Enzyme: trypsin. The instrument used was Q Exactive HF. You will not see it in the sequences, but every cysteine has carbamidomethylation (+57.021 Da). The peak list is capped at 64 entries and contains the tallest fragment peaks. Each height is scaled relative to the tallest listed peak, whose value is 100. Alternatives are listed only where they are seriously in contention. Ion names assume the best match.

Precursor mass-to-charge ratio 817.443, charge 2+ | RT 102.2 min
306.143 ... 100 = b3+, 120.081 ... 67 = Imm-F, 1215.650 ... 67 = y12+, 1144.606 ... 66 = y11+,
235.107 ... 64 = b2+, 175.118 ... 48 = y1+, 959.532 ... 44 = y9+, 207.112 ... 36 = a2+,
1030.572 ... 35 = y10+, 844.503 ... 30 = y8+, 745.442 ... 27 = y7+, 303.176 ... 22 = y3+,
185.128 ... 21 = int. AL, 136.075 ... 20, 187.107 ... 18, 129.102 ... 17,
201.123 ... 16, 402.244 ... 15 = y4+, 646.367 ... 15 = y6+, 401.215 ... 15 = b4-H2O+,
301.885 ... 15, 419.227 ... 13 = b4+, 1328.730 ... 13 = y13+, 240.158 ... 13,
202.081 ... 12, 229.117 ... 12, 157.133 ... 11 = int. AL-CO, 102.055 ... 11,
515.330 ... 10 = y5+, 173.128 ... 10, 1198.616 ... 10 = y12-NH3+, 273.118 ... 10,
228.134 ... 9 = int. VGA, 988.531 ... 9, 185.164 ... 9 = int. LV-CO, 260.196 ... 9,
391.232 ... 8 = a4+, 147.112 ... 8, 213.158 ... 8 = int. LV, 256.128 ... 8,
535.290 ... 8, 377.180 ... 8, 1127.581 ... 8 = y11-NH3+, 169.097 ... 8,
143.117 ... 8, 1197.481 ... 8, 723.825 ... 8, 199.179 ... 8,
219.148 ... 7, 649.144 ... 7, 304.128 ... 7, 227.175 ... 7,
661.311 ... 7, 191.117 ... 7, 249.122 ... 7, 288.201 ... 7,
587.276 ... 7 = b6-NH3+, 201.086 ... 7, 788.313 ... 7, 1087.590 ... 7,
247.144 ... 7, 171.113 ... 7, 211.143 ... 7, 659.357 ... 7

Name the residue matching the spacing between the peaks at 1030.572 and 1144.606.
The gap amounts to 114.034; the matching residue is asparagine (N) at residue mass 114.043.

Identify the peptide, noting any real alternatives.
SFALANADVVMLVGAR (near certain, 99%)